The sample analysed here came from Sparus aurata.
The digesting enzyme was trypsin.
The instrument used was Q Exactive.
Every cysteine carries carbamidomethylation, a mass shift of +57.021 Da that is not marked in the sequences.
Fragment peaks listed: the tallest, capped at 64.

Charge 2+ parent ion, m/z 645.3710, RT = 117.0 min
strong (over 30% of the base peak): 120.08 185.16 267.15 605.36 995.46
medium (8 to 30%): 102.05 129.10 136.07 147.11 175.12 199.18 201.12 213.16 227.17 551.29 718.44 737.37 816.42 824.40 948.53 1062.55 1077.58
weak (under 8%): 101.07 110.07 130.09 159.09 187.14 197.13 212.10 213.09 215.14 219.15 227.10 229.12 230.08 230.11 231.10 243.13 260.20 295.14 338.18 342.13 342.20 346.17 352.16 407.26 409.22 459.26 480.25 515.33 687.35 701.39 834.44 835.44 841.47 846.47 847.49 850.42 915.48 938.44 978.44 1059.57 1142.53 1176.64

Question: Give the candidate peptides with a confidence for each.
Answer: LVETELPTFLK (0.99)

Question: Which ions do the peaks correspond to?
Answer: 102.05 Imm-E; 120.08 Imm-F; 129.10 y1-H2O+; 130.09 y1-NH3+; 147.11 y1+; 185.16 a2+; 201.12 VE-CO internal; 213.09 ET-H2O internal; 213.16 b2+; 215.14 EL-CO internal; 229.12 VE internal; 231.10 ET internal; 243.13 EL internal; 260.20 y2+; 342.20 b3+; 346.17 PTF internal; 407.26 y3+; 459.26 LPTF internal; 605.36 y5+; 718.44 y6+; 847.49 y7+; 948.53 y8+; 1059.57 y9-H2O+; 1077.58 y9+; 1176.64 y10+

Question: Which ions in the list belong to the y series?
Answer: y1, y2, y3, y5, y6, y7, y8, y9 and y10.